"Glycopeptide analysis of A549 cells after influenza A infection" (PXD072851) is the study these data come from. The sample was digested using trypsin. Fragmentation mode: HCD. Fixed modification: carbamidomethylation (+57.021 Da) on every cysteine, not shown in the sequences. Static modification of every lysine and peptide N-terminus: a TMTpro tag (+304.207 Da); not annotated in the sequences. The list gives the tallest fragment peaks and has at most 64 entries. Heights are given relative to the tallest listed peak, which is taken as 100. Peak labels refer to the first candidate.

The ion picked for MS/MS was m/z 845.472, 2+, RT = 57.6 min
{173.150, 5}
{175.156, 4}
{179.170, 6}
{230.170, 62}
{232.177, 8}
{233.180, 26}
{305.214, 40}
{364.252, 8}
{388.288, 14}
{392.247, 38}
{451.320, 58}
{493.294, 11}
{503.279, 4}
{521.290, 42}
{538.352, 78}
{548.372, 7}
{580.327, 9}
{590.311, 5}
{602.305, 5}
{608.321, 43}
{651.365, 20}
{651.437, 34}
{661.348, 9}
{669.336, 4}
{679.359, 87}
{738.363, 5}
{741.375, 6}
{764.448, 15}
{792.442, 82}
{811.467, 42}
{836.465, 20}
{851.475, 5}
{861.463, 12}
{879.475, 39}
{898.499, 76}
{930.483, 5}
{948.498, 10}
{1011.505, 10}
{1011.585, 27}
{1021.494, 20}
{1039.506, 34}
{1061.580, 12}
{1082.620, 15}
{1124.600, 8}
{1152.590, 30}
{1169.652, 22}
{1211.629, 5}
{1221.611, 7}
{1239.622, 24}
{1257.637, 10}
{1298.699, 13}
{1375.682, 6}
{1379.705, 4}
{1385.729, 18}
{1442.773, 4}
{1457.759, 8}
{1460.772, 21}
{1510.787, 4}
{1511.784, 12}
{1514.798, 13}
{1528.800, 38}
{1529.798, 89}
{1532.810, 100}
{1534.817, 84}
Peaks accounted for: 451.320: y1, 538.352: y2, 651.437: y3, 811.467: y4, 898.499: y5, 1011.585: y6, 1082.620: y7, 1169.652: y8, 1298.699: y9, 392.247: b1, 521.290: b2, 608.321: b3, 679.359: b4, 792.442: b5, 879.475: b6, 1039.506: b7, 1152.590: b8, 1239.622: b9, 503.279: b2-H2O, 590.311: b3-H2O, 661.348: b4-H2O, 861.463: b6-H2O, 1021.494: b7-H2O, 1221.611: b9-H2O, 364.252: a1, 493.294: a2, 580.327: a3, 651.365: a4, 764.448: a5, 851.475: a6, 1011.505: a7, 1124.600: a8, 1211.629: a9, 836.465: prec-H2O²⁺, 305.214: whole tag
Best match: SESALSCLSK (near certain)
PTMs: only the fixed ones
Backbone bonds with an ion: 9 of 9
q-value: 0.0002
Observed mass: 1688.929 Da